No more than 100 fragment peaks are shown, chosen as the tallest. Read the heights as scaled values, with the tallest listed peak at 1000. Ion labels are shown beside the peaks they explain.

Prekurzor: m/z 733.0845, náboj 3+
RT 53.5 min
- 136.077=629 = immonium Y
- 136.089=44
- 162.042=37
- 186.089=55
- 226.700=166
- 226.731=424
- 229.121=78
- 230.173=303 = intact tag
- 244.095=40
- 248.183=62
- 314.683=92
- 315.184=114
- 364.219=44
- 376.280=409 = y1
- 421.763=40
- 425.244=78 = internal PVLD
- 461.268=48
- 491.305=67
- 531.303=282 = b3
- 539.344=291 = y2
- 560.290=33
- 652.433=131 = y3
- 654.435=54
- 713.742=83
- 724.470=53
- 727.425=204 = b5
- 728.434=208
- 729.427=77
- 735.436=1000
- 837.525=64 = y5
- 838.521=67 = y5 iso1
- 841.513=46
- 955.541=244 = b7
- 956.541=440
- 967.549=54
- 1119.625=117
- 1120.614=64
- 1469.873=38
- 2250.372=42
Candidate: [TMT6plex]-ETAPVLDYLENALYK[TMT6plex]
Confidence: confident
Molecular formula: C96[13C]8H163N19[15N]2O30
Observed mass: 2196.232 Da
Residues the ladder does not order: E1-A3, P4-V5, L6-D7, Y8-E10, N11-A12

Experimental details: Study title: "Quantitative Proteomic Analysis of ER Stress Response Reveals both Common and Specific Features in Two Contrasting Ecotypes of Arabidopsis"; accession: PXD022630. organism=Arabidopsis thaliana. Whole 9-day-old seedlings treated 12 h with 5 µg/mL tunicamycin or untreated; urea lysis, TCA precipitation, trypsin digestion, TMT labelling, high-pH reverse-phase fractionation, nanoLC-MS/MS on Q Exactive Plus. Conditions of this sample: material: whole seedlings. Enzyme: trypsin. Fragmentation method: HCD.